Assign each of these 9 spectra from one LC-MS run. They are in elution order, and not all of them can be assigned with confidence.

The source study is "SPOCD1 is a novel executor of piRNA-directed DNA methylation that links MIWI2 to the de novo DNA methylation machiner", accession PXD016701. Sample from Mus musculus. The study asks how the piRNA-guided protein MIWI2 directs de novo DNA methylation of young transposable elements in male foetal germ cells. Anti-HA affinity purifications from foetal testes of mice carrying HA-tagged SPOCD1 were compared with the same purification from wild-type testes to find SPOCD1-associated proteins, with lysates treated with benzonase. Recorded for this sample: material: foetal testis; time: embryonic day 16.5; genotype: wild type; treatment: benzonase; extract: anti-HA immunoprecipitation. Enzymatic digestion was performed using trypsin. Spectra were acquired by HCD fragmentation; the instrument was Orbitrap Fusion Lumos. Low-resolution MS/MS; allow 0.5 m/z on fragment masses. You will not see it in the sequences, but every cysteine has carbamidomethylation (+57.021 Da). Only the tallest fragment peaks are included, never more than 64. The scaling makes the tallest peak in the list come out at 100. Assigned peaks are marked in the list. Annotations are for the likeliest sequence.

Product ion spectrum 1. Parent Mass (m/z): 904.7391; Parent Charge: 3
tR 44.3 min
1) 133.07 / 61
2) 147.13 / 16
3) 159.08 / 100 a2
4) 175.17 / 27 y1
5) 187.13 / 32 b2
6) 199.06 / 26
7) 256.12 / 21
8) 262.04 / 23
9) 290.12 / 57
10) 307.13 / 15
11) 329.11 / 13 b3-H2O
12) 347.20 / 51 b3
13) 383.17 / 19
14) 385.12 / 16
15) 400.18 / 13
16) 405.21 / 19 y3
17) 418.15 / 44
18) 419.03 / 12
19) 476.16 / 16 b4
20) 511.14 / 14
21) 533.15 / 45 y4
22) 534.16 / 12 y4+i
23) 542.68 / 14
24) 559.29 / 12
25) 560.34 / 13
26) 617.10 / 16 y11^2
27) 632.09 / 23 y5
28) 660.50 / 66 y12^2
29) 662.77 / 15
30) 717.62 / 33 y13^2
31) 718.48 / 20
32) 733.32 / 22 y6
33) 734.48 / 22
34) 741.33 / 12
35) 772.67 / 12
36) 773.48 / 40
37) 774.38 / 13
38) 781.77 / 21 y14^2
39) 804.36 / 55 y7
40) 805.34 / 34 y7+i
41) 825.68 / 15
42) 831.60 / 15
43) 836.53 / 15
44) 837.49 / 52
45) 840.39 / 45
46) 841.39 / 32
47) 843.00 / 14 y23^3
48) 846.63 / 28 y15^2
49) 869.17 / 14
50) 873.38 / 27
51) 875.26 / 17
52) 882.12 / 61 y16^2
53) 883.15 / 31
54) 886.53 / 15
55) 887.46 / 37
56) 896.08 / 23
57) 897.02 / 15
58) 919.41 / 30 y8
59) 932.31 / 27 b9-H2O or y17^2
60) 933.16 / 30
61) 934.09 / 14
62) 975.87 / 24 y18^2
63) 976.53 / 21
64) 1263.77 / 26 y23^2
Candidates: {"SVCEQGTSTAEQN(deam)SGKQDATVQTER": "70%", "SVCEQGTSTAEQ(deam)NSGKQDATVQTER": "15%", "SVCEQGTSTAEQNSGKQ(deam)DATVQTER": "10%"}
Same sequence; the site is what is uncertain.

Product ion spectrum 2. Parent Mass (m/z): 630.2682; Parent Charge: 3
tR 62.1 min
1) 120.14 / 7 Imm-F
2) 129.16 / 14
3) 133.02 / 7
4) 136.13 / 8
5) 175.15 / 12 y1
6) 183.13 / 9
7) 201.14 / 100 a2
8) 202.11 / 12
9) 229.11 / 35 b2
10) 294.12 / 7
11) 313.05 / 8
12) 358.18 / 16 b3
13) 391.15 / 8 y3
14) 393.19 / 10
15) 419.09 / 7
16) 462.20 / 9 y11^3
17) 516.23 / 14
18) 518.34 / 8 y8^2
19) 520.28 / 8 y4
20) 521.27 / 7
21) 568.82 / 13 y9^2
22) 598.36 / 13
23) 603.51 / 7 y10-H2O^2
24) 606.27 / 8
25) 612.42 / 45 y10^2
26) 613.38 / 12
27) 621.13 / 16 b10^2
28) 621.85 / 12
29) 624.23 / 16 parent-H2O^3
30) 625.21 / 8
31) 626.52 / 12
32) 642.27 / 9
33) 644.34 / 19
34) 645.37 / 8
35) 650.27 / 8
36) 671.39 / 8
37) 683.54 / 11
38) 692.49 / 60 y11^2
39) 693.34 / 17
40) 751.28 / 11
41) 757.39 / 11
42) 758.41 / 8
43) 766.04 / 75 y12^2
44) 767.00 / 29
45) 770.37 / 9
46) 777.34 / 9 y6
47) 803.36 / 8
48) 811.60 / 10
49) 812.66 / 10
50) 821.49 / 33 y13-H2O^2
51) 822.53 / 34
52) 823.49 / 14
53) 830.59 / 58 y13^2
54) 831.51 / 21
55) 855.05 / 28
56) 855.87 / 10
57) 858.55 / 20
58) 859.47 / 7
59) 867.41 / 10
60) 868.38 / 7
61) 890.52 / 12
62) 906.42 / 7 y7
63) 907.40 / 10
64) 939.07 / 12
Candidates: {"DLEFCSTEEEKETDR with an M+1 precursor": "99%"}
Intensity explained: 51%

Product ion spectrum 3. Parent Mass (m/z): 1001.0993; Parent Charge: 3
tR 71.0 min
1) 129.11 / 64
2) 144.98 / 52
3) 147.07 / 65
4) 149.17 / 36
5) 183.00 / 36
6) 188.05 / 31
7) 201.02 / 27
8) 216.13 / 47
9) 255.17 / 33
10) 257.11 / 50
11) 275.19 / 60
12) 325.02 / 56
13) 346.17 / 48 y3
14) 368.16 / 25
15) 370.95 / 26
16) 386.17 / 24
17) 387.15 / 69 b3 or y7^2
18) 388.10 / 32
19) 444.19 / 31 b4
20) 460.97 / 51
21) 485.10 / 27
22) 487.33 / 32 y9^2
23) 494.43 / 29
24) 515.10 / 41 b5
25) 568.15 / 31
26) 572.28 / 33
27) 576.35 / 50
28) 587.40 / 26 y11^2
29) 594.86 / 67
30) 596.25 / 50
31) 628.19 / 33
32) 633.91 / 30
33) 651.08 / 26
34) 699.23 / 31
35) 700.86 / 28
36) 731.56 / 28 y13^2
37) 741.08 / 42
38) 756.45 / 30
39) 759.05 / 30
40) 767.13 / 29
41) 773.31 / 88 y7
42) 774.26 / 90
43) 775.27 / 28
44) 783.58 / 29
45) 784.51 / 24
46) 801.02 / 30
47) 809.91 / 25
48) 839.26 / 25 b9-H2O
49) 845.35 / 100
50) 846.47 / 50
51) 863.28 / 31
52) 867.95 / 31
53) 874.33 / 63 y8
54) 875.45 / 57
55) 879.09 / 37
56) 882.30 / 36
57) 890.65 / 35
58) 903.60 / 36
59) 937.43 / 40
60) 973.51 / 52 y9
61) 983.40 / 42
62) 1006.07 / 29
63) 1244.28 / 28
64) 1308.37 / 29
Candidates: {"CPEGAGDAVMYASTECKAEVTPSQDGNR with an M+1 precursor": "99%"}
Intensity explained: 19%

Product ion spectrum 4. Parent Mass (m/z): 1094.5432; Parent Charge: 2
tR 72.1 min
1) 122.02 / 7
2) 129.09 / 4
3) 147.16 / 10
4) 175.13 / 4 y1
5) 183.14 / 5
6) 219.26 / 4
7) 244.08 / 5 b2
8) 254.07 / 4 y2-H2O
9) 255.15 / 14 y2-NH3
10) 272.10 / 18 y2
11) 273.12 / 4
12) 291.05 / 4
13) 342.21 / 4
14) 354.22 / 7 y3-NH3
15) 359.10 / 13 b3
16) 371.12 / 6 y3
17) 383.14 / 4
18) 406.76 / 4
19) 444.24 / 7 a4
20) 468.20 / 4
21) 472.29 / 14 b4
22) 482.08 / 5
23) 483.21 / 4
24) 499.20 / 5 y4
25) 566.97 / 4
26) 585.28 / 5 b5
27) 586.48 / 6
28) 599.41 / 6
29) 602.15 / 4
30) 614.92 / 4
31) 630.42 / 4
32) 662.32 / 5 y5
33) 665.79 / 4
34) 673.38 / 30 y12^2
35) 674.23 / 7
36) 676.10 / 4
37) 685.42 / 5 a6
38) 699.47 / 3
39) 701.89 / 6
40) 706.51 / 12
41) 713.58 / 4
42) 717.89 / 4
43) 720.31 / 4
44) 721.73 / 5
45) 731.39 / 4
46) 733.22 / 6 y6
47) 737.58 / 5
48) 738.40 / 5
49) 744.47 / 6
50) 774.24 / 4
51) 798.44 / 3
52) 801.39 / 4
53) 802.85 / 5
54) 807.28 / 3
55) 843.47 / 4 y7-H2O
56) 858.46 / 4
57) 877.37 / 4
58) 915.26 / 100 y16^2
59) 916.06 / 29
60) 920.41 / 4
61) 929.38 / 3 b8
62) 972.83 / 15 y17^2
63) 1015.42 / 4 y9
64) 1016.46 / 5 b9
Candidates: {"NEDLLQESSRPGQAYQVPR with an M+1 precursor": "99%"}
Intensity explained: 56%

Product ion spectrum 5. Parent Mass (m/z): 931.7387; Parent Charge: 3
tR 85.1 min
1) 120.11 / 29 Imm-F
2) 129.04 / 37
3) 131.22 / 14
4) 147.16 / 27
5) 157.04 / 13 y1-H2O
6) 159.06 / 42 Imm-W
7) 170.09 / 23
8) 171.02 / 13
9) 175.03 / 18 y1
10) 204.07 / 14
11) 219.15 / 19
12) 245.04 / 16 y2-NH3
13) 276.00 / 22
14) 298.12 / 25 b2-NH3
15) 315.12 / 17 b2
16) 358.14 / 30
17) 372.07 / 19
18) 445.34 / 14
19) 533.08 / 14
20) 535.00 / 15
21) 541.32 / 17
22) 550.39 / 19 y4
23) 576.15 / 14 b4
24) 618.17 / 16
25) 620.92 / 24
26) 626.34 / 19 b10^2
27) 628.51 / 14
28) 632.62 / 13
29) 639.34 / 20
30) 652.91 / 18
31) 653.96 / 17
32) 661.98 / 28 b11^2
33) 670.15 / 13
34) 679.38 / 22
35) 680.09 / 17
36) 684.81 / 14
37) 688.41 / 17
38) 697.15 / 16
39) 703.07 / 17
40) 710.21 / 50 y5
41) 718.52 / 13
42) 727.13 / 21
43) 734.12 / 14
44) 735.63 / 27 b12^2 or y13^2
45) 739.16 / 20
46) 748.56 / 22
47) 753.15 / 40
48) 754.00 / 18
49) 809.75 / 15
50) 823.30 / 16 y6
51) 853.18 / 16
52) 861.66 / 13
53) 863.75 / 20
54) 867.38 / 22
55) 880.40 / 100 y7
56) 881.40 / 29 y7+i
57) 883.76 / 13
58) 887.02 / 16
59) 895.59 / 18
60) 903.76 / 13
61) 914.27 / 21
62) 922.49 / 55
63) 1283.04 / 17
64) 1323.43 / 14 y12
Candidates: {"WQM(ox)NPYDRGSAFAIGSDGLCCQSR with an M+1 precursor": "99%"}
Intensity explained: 35%

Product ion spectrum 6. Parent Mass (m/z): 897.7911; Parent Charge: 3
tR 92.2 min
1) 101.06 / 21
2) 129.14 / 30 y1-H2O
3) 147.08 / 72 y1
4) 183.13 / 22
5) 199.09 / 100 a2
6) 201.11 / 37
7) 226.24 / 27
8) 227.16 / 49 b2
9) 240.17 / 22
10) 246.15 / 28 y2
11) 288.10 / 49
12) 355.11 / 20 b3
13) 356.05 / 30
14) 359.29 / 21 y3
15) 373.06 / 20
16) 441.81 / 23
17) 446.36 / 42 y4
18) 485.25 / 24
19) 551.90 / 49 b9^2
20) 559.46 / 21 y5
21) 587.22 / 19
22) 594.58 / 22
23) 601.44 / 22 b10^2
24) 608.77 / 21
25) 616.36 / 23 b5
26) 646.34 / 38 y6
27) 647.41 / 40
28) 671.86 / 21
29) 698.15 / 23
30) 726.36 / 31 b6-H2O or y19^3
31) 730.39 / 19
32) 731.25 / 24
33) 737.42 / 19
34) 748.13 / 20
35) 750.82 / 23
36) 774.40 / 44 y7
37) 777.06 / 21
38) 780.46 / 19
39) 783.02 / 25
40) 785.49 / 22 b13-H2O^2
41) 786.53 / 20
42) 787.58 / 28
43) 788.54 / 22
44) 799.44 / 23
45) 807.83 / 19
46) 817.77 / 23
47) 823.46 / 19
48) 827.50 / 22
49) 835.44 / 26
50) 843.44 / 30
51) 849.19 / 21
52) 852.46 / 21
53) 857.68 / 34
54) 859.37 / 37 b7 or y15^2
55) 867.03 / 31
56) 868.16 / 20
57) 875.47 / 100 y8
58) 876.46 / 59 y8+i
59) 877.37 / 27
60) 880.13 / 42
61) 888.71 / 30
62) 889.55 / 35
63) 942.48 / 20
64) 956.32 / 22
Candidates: {"ILQCTKDNEVEQEDLTQSLSLVK with an M+1 precursor": "98%"}
Intensity explained: 42%

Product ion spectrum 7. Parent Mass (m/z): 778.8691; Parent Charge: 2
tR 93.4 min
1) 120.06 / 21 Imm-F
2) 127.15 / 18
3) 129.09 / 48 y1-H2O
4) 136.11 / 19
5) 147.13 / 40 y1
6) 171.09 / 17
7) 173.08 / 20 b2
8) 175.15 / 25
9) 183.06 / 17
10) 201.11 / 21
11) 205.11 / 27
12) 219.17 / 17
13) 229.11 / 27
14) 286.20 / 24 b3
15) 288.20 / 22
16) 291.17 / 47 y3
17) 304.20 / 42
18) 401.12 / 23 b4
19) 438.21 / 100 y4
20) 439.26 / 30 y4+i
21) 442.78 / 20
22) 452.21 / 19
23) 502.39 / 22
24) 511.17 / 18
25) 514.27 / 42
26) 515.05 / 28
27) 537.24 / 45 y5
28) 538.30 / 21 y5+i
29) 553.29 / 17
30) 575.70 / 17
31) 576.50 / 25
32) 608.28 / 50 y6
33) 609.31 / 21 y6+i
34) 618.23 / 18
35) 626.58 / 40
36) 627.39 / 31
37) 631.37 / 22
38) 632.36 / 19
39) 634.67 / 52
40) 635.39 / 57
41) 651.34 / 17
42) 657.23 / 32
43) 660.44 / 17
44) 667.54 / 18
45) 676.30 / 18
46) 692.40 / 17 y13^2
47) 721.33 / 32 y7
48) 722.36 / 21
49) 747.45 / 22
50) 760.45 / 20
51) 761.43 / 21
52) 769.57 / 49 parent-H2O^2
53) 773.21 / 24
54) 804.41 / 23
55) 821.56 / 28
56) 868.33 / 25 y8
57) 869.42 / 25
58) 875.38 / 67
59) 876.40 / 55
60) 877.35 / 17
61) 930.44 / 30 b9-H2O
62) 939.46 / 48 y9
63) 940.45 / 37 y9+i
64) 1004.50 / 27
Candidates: {"GDLDSEAM(ox)IAVFGSK with an M+1 precursor": "99%"}
Intensity explained: 39%

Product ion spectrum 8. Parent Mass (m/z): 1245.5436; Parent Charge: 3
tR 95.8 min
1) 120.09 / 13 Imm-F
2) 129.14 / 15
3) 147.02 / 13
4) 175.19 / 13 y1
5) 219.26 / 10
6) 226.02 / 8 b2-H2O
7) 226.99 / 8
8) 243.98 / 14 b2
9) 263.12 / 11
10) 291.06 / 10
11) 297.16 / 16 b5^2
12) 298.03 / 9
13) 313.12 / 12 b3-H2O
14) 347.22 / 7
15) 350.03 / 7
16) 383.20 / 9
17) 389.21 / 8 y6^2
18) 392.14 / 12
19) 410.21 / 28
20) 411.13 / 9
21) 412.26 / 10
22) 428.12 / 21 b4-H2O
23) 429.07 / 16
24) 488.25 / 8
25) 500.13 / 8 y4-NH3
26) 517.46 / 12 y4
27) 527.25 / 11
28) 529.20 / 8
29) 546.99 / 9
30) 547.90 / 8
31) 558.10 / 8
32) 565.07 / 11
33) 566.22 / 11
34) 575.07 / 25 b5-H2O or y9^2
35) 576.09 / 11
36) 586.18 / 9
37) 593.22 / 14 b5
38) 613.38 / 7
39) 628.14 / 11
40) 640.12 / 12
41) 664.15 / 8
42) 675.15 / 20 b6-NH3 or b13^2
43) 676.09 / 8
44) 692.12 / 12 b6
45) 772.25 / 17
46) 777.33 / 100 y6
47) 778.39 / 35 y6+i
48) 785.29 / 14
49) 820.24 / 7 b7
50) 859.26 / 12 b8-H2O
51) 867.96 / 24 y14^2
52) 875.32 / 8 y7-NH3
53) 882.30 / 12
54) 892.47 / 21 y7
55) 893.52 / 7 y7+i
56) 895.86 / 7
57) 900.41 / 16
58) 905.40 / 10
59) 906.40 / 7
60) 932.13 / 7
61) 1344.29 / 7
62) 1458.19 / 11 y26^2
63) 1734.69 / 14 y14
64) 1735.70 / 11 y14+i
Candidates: {"ENSDFVQGN(deam)GADLQDPAKIPDEEDQEDPYLNDR": "65%", "ENSDFVQGNGADLQ(deam)DPAKIPDEEDQEDPYLNDR": "15%", "ENSDFVQGNGADLQDPAKIPDEEDQ(deam)EDPYLNDR": "5%"}
Same sequence; the site is what is uncertain.

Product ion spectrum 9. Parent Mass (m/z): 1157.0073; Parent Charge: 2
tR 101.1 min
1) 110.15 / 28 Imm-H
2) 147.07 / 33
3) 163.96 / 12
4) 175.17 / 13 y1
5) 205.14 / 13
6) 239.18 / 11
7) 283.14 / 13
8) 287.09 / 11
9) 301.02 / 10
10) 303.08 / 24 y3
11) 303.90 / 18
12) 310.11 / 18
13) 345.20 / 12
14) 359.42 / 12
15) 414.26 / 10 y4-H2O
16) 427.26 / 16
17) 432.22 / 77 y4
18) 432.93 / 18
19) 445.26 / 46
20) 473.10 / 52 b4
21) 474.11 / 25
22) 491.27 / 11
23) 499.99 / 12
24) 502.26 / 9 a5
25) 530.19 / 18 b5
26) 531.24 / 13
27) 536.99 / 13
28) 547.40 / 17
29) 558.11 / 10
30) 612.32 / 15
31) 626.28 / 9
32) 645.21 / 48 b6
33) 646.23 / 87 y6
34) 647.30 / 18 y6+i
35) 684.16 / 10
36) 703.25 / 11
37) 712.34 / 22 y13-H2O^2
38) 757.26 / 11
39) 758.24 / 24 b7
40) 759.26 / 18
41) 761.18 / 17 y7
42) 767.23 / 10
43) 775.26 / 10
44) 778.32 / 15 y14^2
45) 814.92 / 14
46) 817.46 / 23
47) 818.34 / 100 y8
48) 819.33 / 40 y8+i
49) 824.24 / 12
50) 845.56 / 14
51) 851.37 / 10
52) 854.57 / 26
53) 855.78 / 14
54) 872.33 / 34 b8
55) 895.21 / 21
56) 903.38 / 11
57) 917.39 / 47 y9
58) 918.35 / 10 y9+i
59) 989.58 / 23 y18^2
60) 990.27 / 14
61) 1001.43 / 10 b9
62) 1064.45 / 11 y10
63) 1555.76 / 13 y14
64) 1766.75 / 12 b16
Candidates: {"N(deam)GYHGDLNETFFVGDVDEGAR": "95%"}
Intensity explained: 56%